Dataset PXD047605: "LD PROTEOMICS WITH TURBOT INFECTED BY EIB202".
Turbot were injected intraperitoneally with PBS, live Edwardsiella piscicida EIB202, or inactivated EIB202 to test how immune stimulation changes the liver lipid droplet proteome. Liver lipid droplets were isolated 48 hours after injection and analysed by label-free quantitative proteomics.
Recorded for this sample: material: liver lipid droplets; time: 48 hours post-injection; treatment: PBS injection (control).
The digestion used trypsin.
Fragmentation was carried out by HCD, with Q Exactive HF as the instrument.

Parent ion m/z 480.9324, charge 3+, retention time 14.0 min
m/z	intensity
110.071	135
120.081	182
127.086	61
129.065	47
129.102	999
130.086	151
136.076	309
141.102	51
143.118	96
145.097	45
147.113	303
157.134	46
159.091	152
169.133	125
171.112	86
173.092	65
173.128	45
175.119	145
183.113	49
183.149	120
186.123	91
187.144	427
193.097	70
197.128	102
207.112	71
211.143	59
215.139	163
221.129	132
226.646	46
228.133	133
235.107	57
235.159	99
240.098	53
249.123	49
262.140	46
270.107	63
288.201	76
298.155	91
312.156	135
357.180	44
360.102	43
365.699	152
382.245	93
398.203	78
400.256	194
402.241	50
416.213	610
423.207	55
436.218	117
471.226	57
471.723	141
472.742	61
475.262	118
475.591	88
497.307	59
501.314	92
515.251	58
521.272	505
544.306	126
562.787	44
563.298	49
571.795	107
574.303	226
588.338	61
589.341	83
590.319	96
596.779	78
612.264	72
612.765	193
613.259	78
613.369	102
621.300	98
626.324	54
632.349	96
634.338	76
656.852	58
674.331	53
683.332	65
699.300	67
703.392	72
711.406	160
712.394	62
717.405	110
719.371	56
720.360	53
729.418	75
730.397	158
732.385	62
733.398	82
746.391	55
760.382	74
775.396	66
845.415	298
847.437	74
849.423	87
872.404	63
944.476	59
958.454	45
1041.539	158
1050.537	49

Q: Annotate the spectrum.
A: y1 +K at 147.11, y2 +D at 262.14, y4 +PG at 416.21, y5 +K at 544.31, y6 +W at 730.40, y6²⁺ at 365.70, y7 +D at 845.42, y7²⁺ at 423.21, y8 +V at 944.48, y8²⁺ at 472.74, y9 +P at 1041.54, y9²⁺ at 521.27, y10²⁺ +T at 571.80, y12²⁺ +VA at 656.85, b4 at 400.26, b5 +P at 497.31, b7 +VD at 711.41, b11²⁺ at 590.32, y1-H2O at 129.10, y1-NH3 at 130.09, y4-H2O at 398.20, y6-NH3²⁺ at 357.18, y10-H2O²⁺ at 562.79, b2-NH3 at 211.14, b3-H2O²⁺ at 141.10, b4-H2O at 382.25, parent-NH3³⁺ at 475.26, internal PGD at 270.11, internal PVD at 312.16, Imm-W at 159.09

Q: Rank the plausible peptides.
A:
* KVATPVDWKPGDK | 99%

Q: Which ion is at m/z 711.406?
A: For m/z 711.406, the assignment is b7: the first 7 residues (KVATPVD), charge 1+.

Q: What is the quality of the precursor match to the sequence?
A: Expected m/z 480.9330; deviation -1.3 ppm.

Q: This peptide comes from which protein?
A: Peroxiredoxin-6 (Prx6, D8X0S5), residues 172 to 184.